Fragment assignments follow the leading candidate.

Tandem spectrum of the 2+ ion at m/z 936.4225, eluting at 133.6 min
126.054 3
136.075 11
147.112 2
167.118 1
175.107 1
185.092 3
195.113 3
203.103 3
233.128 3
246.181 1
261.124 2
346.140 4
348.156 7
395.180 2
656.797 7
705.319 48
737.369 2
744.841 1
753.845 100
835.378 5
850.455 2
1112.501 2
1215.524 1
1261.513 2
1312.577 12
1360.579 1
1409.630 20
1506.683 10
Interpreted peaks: 136.075 imm. Y; 147.112 y1; 167.118 internal-PP-CO; 175.107 a2; 185.092 b2-H2O; 195.113 internal-PP; 203.103 b2; 233.128 internal-YP-CO; 246.181 y2; 261.124 internal-YP; 348.156 b3-H2O; 395.180 y3; 656.797 y12^2; 705.319 y13^2; 737.369 y7; 744.841 y14-H2O^2; 753.845 y14^2; 835.378 y15^2; 850.455 y8; 1215.524 y11; 1312.577 y12; 1409.630 y13; 1506.683 y14
Call: TTYPPPTC[Methylthio]DIATGLC[Methylthio]VK
Estimated confidence: firm, 99%
Other contenders: none found
Precursor error: -1.8 ppm
Matched intensity: 95%
Cleavages seen: 10 of 16
Protein: Venom allergen/ancylostoma secreted protein-like 1 isoform 2 (G4XWW4)
Precursor neutral mass: 1870.830 Da
Specificity: one end was not made by the enzyme
Stretches of unproven order: T7-D9, A11-L14

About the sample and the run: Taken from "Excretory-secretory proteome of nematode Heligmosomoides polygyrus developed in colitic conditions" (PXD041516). Taxon: Heligmosomoides polygyrus bakeri. Recorded for this sample: material: excretory-secretory products; time: L4 stage (6 days post infection). Digestion: trypsin. Instrument: LTQ Orbitrap Elite.